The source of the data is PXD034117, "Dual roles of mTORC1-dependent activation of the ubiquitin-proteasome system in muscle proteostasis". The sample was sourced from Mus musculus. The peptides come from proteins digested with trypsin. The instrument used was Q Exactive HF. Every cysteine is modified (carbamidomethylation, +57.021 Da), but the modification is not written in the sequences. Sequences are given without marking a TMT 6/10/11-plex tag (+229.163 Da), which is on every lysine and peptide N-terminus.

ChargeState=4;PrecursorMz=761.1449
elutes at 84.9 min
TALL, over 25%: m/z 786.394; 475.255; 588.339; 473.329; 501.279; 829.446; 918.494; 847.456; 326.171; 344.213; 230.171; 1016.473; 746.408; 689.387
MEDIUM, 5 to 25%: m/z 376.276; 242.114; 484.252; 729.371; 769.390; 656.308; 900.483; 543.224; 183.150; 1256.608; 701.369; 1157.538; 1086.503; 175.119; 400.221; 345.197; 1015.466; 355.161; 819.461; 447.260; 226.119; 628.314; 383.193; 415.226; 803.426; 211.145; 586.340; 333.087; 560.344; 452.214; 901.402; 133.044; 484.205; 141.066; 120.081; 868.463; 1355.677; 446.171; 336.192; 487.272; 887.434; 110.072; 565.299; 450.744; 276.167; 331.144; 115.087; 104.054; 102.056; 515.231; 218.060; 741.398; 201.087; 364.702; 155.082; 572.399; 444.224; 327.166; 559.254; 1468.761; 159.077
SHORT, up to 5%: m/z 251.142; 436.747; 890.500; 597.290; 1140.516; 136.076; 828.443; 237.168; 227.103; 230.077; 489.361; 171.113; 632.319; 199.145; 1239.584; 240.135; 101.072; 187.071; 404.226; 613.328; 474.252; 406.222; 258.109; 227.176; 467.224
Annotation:
imm Q: 101.07
imm M: 104.05
imm C(cam): 133.04
internal TG-H2O: 141.07
internal GP: 155.08
internal TG: 159.08
internal VA: 171.11
y(1): 175.12
internal PL-CO: 183.15
internal VV: 199.15
internal PL: 211.15
internal GC: 218.06
internal PQ: 226.12
internal IL: 227.18
internal ND: 230.08
cleaved tag: 230.17
y(4) 2+: 251.14
y(2): 276.17
internal PLD: 326.17
internal PQT: 327.17
internal GCI: 331.14
internal DGC: 333.09
b(1): 344.21
internal PLDG: 383.19
y(3): 404.23
internal LDGC: 446.17
a(2): 447.26
b(2): 475.26
y(4)-NH3: 484.25
y(4): 501.28
internal PLDGC: 543.22
a(3): 560.34
b(3): 588.34
y(5): 632.32
internal PLDGCI: 656.31
b(4): 689.39
y(6): 729.37
b(5): 746.41
y(7): 786.39
a(6): 819.46
b(6)-H2O: 829.45
b(6): 847.46
a(7): 890.50
b(7)-H2O: 900.48
b(7): 918.49
y(9): 1015.47
y(10): 1086.50
y(11)-NH3: 1140.52
y(11): 1157.54
y(12)-NH3: 1239.58
y(12): 1256.61
y(13): 1355.68
y(14): 1468.76
Best hit: NMITGTAPLDGCILVVAANDGPMPQTR (99%)
Modifications: only the fixed ones
Chemical formula: C126[13C]4H218N35[15N]O41S3
Monoisotopic mass: 3040.5347 Da
Precursor mass error: +5.2 ppm
Intensity explained: 68%
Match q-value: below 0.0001
Residues whose order the peaks leave open: P8-I13, N19-D20